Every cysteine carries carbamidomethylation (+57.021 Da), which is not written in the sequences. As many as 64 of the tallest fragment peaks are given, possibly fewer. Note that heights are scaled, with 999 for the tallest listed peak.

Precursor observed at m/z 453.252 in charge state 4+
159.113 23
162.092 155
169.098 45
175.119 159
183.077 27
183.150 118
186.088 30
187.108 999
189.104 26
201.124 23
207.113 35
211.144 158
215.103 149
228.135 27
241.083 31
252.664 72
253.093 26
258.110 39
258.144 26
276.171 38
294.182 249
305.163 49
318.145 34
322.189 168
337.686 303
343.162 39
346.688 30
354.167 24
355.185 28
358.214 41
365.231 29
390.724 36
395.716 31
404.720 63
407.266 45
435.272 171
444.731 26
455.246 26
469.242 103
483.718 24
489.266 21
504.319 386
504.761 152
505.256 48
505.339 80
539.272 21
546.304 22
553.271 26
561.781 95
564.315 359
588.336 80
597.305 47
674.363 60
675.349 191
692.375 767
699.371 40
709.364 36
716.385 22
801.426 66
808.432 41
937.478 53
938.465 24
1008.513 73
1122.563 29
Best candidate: KVHEQSVEANAIPLFK
Confidence: 99%
PTMs: none; Elemental formula: C82H132N22O24; Share of listed intensity explained: 28%; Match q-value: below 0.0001; Protein: Uncharacterized protein (A0A8R1WF36); Protein positions: 36-51; Protein's organism: Bombyx mori; Order not fixed by the main ion series: K1-H3, E4-S6, F15-K16
Identified fragments:
159.113 23 none
162.092 155 none
169.098 45 none
175.119 159 none
183.077 27 none
183.150 118 none
186.088 30 none
187.108 999 none
189.104 26 none
201.124 23 none
207.113 35 none
211.144 158 b2-17
215.103 149 none
228.135 27 none
241.083 31 none
252.664 72 y4^2
253.093 26 none
258.110 39 none
258.144 26 none
276.171 38 y2-18
294.182 249 y2
305.163 49 none
318.145 34 none
322.189 168 none
337.686 303 none
343.162 39 none
346.688 30 none
354.167 24 none
355.185 28 b6^2
358.214 41 int PLF
365.231 29 b3
390.724 36 none
395.716 31 b7-18^2
404.720 63 b7^2
407.266 45 y3
435.272 171 none
444.731 26 none
455.246 26 none
469.242 103 b8^2
483.718 24 none
489.266 21 none
504.319 386 y4
504.761 152 b9^2
505.256 48 none
505.339 80 none
539.272 21 none
546.304 22 none
553.271 26 b10-17^2
561.781 95 b10^2
564.315 359 none
588.336 80 none
597.305 47 b11^2
674.363 60 none
675.349 191 none
692.375 767 none
699.371 40 none
709.364 36 b6
716.385 22 none
801.426 66 none
808.432 41 b7
937.478 53 b8
938.465 24 none
1008.513 73 b9
1122.563 29 b10

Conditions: The origin of the sample is Bombyx mori. The protease here was trypsin. Acquisition details: instrument Orbitrap Exploris 480, fragmentation HCD.